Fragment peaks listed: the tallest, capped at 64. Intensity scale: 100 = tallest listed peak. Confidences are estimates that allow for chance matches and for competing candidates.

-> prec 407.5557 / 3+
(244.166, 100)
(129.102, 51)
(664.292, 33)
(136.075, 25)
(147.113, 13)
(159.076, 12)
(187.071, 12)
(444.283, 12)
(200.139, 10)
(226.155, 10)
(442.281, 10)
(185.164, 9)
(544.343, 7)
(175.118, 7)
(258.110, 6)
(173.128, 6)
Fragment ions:
m/z 129.10: y1-H2O
m/z 136.08: immonium Y
m/z 147.11: y1
m/z 159.08: internal-GE-CO
m/z 187.07: internal-GE
m/z 200.14: b2
m/z 226.16: y2-H2O
m/z 244.17: y2
m/z 444.28: y4
m/z 664.29: b6
ID: AKGEYDITVPK
Chance of being right: 99%
PTMs: none | Calculated monoisotopic mass: 1219.6449 Da | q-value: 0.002 | Neutral mass: 1219.645 Da | Order not fixed by the main ion series: A1-K2, G3-D6, T8-V9

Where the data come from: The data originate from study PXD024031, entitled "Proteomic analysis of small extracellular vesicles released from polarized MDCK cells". Sampled organism(s): Canis lupus familiaris. Sample conditions: strain: MDCK; material: small extracellular vesicles (100,000 g pellet) from conditioned medium; medium: culture medium without fetal bovine serum. Cleavage enzyme: trypsin. Instrument for these spectra: Q Exactive.